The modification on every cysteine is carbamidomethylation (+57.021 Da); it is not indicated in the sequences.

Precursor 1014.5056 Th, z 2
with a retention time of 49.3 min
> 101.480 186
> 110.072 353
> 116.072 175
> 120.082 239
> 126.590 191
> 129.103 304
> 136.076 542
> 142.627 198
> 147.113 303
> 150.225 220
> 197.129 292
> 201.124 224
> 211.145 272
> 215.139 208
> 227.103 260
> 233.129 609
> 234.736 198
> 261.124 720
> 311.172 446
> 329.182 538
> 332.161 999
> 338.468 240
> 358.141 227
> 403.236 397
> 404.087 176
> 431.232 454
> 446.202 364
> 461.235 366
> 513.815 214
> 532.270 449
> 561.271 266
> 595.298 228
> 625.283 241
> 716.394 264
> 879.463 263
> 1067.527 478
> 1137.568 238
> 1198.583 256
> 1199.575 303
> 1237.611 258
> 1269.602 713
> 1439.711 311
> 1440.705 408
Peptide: LTNPYAVAMTSYALANAEK
Match probability: 0.99
Could also be: nothing close
Mods: none
Precursor mass error: -3.3 ppm
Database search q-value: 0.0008
Measured neutral mass: 2026.997 Da
Peak assignments:
> 101.480 186 = n/a
> 110.072 353 = n/a
> 116.072 175 = n/a
> 120.082 239 = n/a
> 126.590 191 = n/a
> 129.103 304 = y1-H2O
> 136.076 542 = immonium Y
> 142.627 198 = n/a
> 147.113 303 = y1
> 150.225 220 = n/a
> 197.129 292 = b2-H2O
> 201.124 224 = n/a
> 211.145 272 = n/a
> 215.139 208 = b2
> 227.103 260 = n/a
> 233.129 609 = n/a
> 234.736 198 = n/a
> 261.124 720 = n/a
> 311.172 446 = b3-H2O
> 329.182 538 = b3
> 332.161 999 = int. PYA
> 338.468 240 = n/a
> 358.141 227 = n/a
> 403.236 397 = n/a
> 404.087 176 = n/a
> 431.232 454 = int. PYAV
> 446.202 364 = int. NPYA
> 461.235 366 = y4
> 513.815 214 = n/a
> 532.270 449 = y5
> 561.271 266 = n/a
> 595.298 228 = n/a
> 625.283 241 = n/a
> 716.394 264 = y7
> 879.463 263 = y8
> 1067.527 478 = y10
> 1137.568 238 = n/a
> 1198.583 256 = y11
> 1199.575 303 = n/a
> 1237.611 258 = n/a
> 1269.602 713 = y12
> 1439.711 311 = y14
> 1440.705 408 = y14 iso1

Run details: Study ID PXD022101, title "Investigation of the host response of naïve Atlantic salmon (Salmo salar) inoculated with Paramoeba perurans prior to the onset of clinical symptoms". The origin of the sample is Salmo salar. Sample conditions: material: blood serum. The digestion used trypsin. Precursors were fragmented using HCD; instrument: Q Exactive.